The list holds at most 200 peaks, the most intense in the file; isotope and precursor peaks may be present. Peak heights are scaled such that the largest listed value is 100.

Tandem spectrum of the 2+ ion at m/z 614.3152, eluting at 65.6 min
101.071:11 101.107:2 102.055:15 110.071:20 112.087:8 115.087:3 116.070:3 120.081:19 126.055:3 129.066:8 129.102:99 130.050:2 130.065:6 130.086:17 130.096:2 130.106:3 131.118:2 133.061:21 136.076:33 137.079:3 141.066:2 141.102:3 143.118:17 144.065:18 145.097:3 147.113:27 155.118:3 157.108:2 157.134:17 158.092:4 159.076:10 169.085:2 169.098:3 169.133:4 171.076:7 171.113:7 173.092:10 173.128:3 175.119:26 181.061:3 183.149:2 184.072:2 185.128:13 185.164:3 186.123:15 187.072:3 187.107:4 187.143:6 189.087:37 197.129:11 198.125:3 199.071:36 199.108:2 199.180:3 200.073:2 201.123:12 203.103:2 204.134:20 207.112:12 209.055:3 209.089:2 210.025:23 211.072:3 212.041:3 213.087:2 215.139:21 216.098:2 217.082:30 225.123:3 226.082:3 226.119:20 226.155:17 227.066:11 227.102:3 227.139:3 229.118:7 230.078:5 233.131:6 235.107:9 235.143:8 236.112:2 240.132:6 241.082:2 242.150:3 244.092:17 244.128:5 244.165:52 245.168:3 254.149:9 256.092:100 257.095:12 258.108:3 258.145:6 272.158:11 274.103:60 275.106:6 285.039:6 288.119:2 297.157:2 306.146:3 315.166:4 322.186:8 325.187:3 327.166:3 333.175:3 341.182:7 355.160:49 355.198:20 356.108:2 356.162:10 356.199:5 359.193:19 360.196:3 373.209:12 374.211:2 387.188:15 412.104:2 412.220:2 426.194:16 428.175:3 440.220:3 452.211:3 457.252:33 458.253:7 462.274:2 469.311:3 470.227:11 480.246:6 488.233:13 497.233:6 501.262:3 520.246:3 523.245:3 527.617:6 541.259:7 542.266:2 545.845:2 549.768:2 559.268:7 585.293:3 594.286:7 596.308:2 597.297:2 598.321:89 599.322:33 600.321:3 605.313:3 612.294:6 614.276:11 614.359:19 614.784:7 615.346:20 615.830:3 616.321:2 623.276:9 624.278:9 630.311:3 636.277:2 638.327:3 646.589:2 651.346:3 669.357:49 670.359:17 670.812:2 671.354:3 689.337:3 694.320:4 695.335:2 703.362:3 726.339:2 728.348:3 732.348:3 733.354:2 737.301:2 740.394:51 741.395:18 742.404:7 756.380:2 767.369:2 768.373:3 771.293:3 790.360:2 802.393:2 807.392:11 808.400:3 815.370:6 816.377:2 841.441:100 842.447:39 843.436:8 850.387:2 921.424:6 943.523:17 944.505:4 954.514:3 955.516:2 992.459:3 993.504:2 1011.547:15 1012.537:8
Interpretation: DTGLTAAPQEPK
Estimated probability: 0.99
Alternative assignments: n/a
PTMs: none
Formula: C52H86N14O20
Monoisotopic mass: 1226.6143 Da
Backbone bonds with an ion: 10 of 11
From protein: Capping protein-inhibiting regulator of actin dynamics (CRACD, Q6ZU35)
Position in protein: 563-574
Observed mass: 1226.616 Da
Stretches of unproven order: D1-T2
Ion assignments:
Imm-Q: 101.071
Imm-K: 101.107
Imm-E: 102.055
y1-H2O: 129.102
y1-NH3: 130.086
internal TG-H2O: 141.066
internal AP-CO: 141.102
internal GL-CO: 143.118
internal TA-CO: 145.097
y1: 147.113
internal TG: 159.076
internal AP: 169.098
internal GL: 171.113
internal TA: 173.092
internal LT-CO: 187.143
a2: 189.087
internal LT-H2O: 197.129
internal PQ-CO: 198.125
b2-H2O: 199.071
internal EP-CO: 199.108
b2-H2O M+1: 200.073
internal LT: 215.139
b2: 217.082
internal PQ: 226.119
y2-H2O: 226.155
internal EP: 227.102
y2-NH3: 227.139
internal AAP: 240.132
internal TAA: 244.128
y2: 244.165
y2 M+1: 245.168
internal TGL-H2O: 254.149
b3-H2O: 256.092
b3-H2O M+1: 257.095
internal QE: 258.108
internal TGL: 272.158
b3: 274.103
b3 M+1: 275.106
internal APQ: 297.157
internal TAAP: 341.182
internal PQE: 355.160
y3-H2O: 355.198
internal PQE M+1: 356.162
y3-H2O M+1: 356.199
a4: 359.193
a4 M+1: 360.196
y3: 373.209
y3 M+1: 374.211
b4: 387.188
y8-H2O++: 412.220
internal PQEP: 452.211
b5-H2O: 470.227
b5: 488.233
y4: 501.262
b6-H2O: 541.259
b6-H2O M+1: 542.266
b6: 559.268
y5: 598.321
y5 M+1: 599.322
y5 M+2: 600.321
p-H2O++: 605.313
b7-H2O: 612.294
b7: 630.311
y6-H2O: 651.346
y6: 669.357
y6 M+1: 670.359
y7: 740.394
y7 M+1: 741.395
y7 M+2: 742.404
y8: 841.441
y8 M+1: 842.447
y9: 954.514
y9 M+1: 955.516
y10: 1011.547

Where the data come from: Species sampled: Homo sapiens. Conditions of this sample: strain: primary erythroid progenitor (CFU-E) cells; material: whole cell lysate; clinical group: healthy donor; treatment: unstimulated, growth factor deprived; method: label-free LC-MS/MS, Q Exactive. Protein cleavage by trypsin. Peptide fragmentation: HCD.